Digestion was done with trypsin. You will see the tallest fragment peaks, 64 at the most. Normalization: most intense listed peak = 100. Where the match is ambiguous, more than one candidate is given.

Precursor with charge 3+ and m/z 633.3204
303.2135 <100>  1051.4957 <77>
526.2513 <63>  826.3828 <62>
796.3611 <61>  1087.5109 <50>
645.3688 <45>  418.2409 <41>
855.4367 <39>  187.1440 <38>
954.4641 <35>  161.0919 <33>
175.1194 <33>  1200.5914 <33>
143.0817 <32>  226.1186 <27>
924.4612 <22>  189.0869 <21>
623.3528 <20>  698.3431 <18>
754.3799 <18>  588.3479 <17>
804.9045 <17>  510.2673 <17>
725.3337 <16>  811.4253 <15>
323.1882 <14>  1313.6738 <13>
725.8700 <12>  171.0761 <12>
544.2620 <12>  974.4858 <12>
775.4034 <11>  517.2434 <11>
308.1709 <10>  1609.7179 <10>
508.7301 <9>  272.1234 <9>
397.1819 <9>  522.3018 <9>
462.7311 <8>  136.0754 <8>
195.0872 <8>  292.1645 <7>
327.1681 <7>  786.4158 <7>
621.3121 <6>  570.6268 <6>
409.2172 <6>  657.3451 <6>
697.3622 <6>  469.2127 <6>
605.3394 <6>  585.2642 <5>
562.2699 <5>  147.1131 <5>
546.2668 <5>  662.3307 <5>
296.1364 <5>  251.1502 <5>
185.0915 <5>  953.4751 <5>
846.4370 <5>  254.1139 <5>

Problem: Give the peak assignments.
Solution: y1 (175.1194), y2 (303.2135), y3 (418.2409), y5 (588.3479), y6 (645.3688), y6++ (323.1882), y7 (796.3611), y8 (924.4612), y8++ (462.7311), y9 (1087.5109), y9++ (544.2620), y10 (1200.5914), y11 (1313.6738), y11++ (657.3451), y12++ (725.8700), y13++ (754.3799), y14++ (804.9045), y15++ (855.4367), y15+++ (570.6268), b2 (189.0869), b6 (585.2642), b7 (698.3431), b8 (811.4253), b9 (974.4858), y15-H2O++ (846.4370), b2-H2O (171.0761), b3-H2O (272.1234), a2 (161.0919), internal GH (195.0872), internal HL (251.1502), internal YK (292.1645), internal TGH (296.1364), internal GHL (308.1709), internal TTGH (397.1819), internal TGHL (409.2172), imm(Y) (136.0754)

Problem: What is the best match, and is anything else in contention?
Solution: STTTGHLIYKC(triox)GGIDKR
Conf.: strong
Lower-ranked matches: none close